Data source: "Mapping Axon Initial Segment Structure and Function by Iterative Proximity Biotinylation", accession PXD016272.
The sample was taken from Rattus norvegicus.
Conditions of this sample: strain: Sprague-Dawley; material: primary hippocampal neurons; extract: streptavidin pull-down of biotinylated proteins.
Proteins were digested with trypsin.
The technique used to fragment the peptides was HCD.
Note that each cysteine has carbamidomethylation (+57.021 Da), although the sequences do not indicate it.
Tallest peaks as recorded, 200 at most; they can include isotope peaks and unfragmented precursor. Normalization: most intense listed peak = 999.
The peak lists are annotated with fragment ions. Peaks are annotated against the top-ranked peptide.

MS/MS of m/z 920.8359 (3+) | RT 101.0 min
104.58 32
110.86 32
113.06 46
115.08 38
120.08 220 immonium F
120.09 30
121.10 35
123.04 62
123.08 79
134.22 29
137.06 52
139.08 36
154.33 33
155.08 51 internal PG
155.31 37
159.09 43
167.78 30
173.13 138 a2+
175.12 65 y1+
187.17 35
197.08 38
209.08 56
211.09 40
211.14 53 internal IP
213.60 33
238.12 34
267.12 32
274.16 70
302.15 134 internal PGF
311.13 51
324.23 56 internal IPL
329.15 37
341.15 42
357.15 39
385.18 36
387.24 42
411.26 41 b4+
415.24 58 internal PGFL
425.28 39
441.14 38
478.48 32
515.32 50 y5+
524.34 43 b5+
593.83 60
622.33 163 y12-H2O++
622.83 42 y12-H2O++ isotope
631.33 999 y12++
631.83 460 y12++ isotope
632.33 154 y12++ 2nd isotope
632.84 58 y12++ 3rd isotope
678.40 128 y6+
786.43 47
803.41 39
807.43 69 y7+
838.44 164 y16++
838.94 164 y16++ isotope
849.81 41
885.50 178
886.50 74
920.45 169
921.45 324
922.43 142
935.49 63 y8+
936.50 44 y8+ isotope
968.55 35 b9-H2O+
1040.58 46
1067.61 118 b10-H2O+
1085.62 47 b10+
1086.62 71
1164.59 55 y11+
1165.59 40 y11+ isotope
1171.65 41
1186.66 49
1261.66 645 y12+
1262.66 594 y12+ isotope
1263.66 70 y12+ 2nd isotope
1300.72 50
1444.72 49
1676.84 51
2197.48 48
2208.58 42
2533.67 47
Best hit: SIPLITFVDVPGFLPGTAQEYGGIIR, high
Modifications: none
Molecular formula: C130H202N30O36
Calculated mass: 2759.4898 Da
Share of listed intensity explained: 64%
Cleavages seen: 10 of 25
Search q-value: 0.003
Specificity: one end was not made by the enzyme